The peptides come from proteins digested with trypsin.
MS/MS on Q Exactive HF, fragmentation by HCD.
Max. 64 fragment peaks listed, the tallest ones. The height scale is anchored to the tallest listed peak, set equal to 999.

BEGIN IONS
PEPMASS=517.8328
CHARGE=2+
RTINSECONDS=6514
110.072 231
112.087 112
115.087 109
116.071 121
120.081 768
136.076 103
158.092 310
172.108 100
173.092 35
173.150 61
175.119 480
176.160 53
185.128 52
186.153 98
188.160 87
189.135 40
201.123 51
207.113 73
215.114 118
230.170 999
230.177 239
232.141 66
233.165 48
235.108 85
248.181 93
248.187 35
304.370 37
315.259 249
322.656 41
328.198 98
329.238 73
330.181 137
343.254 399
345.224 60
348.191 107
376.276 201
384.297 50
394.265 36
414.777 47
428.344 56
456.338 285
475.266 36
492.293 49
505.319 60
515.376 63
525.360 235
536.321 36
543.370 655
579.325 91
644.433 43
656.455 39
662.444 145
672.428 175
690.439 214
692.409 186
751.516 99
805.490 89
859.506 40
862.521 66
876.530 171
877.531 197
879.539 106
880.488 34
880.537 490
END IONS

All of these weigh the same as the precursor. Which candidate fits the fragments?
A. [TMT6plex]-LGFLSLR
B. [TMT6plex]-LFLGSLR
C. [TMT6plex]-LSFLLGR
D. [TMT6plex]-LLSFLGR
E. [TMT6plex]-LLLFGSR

[TMT6plex]-LLSFLGR (D). The b and y ions that match come to 3 for A, 3 for B, 6 for C, 10 for D and 5 for E.

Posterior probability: 0.99
Labelled peaks:
  230.170 tag ion
  120.081 immonium F
  543.370 b3
  175.119 y1
  343.254 b1
  158.092 y1-NH3
  456.338 b2
  315.259 a1
  525.360 b3-H2O
  690.439 b4
  692.409 y6
  672.428 b4-H2O
  662.444 a4
  330.181 LSF-H2O internal
  215.114 y2-NH3
  112.087 immonium R-NH3
  348.191 LSF internal
  328.198 y3-NH3
  579.325 y5
  235.108 SF internal
  207.113 SF-CO internal
  232.141 y2
  515.376 a3
  345.224 y3
  428.344 a2
  201.123 LS internal
  492.293 y4
  475.266 y4-NH3